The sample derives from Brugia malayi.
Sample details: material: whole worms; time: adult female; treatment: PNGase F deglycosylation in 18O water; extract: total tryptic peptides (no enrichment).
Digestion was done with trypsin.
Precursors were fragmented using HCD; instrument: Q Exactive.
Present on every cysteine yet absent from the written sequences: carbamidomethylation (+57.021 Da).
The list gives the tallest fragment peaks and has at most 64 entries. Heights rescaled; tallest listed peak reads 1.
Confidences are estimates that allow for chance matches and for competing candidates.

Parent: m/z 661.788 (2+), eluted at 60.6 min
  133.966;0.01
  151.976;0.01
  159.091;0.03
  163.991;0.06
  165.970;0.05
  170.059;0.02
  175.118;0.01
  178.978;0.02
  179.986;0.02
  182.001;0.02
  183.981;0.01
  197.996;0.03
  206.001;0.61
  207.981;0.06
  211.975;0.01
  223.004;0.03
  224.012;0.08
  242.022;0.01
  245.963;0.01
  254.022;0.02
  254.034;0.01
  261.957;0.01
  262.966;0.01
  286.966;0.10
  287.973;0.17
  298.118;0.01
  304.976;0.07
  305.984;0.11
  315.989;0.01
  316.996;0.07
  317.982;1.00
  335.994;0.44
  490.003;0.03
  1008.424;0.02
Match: WQMTDEELDR, probability 60%
Neutral mass: 1321.561 Da
Fragment matches: 159.091 = imm W, 175.118 = y1, 298.118 = b2-NH3, 1008.424 = y8